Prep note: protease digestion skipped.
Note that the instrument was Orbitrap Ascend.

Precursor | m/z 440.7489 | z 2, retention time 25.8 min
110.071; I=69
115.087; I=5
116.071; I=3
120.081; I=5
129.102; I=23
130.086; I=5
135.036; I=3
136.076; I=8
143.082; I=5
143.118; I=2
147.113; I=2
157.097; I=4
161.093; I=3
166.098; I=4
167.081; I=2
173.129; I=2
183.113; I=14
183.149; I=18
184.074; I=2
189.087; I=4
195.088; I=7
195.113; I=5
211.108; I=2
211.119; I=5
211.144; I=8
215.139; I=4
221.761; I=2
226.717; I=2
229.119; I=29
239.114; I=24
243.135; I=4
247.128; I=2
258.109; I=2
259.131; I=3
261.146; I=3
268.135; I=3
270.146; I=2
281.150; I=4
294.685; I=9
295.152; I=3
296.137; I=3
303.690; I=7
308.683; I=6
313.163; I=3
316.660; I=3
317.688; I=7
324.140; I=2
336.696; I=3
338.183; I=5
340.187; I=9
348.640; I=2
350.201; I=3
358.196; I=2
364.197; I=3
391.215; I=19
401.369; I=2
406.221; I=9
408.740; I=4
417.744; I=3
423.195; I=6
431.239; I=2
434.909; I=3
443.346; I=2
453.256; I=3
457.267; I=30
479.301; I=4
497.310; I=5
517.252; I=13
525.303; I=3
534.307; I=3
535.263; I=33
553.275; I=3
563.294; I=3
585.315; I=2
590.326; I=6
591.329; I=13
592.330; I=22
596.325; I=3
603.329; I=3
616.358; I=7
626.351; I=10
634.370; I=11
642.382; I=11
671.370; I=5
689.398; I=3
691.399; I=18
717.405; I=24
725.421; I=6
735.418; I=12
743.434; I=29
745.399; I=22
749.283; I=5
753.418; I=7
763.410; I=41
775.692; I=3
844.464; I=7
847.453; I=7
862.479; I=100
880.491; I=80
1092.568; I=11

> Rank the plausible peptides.
HTGKPLEV
Assignment confidence: 99%

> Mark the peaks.
- prec, 880.491
- H immonium, 110.071
- b7, 763.410
- y4, 457.267
- y7, 743.434
- y2-H2O, 229.119
- b2, 239.114
- b7-H2O, 745.399
- a7, 735.418
- y6, 642.382
- b6, 634.370
- int. PLE, 340.187
- b4-H2O, 406.221
- b6-H2O, 616.358
- b6++, 317.688
- b6-H2O++, 308.683
- y7-H2O, 725.421
- a2, 211.119
- b3, 296.137
- b5++, 261.146
- y2, 247.128

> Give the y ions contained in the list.
y2, y4, y6 and y7.

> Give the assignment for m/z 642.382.
m/z 642.382 = y6; the last 6 residues (GKPLEV), charge 1+.

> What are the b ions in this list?
b2, b3, b5, b6 and b7.

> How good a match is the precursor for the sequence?
Theory gives m/z 440.7480; the error is then +2.1 ppm.